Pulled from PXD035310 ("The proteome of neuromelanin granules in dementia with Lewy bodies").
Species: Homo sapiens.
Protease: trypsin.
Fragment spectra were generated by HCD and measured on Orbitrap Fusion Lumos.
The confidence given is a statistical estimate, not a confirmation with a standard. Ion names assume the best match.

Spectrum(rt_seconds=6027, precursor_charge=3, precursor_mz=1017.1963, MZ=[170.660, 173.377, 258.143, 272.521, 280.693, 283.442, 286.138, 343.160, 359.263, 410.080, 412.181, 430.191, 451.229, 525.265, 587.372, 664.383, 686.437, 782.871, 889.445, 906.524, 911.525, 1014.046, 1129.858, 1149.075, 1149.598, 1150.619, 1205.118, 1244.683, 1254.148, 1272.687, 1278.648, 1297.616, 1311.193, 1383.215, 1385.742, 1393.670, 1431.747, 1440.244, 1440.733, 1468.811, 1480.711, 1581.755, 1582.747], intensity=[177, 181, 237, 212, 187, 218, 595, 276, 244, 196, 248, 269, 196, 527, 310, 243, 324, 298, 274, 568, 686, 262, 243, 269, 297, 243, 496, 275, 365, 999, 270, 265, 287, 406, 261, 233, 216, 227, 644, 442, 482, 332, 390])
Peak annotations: 258.143 -> a2; 286.138 -> b2; 343.160 -> b3; 359.263 -> y3; 412.181 -> b4-H2O; 430.191 -> b4; 525.265 -> b5-H2O; 587.372 -> y5; 686.437 -> y6; 782.871 -> y14-NH3(2+); 889.445 -> y16(2+); 906.524 -> y8; 911.525 -> b8; 1254.148 -> y22(2+); 1272.687 -> b11; 1278.648 -> y11; 1393.670 -> y12; 1468.811 -> b13; 1480.711 -> y13; 1581.755 -> y14; 1582.747 -> y14 iso1
Peptide call: (cam)-IDGSLVIRPYTPVTSDEDQGYVDLVIK
How sure: tentative, 60%
Not ruled out: ID(cam)GSLVIRPYTPVTSDEDQGYVDLVIK (doubtful, 10%)
These differ only in where the modification sits.
Neutral mass: 3048.567 Da